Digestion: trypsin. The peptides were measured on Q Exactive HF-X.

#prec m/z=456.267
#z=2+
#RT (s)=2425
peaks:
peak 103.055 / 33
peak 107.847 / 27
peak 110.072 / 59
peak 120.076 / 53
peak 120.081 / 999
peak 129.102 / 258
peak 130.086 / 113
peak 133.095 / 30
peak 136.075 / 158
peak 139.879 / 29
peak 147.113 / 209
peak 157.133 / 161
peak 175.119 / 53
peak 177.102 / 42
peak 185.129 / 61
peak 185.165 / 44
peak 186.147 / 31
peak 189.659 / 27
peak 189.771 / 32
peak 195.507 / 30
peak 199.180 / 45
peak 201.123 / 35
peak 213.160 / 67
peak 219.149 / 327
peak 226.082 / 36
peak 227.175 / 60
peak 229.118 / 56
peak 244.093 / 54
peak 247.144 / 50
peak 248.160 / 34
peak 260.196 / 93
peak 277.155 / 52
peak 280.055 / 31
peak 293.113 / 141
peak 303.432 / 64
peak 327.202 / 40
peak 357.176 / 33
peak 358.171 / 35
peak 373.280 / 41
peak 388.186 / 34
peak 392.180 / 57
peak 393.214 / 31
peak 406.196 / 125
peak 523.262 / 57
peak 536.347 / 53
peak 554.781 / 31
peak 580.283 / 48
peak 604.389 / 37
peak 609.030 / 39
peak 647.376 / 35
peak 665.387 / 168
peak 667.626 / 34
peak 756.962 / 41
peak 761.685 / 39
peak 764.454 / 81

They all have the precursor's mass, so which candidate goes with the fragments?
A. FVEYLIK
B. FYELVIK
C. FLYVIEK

FVEYLIK (A).

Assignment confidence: 99%
Peak labels:
120.081 → Imm-F
129.102 → y1-H2O
130.086 → y1-NH3
136.075 → Imm-Y
147.113 → y1
199.180 → internal LI-CO
201.123 → internal VE-CO
219.149 → a2
227.175 → internal LI
229.118 → internal VE
247.144 → b2
260.196 → y2
277.155 → internal YL
293.113 → internal EY
358.171 → b3-H2O
373.280 → y3
388.186 → internal EYL-H2O
392.180 → internal VEY
406.196 → internal EYL
536.347 → y4
647.376 → y5-H2O
665.387 → y5
764.454 → y6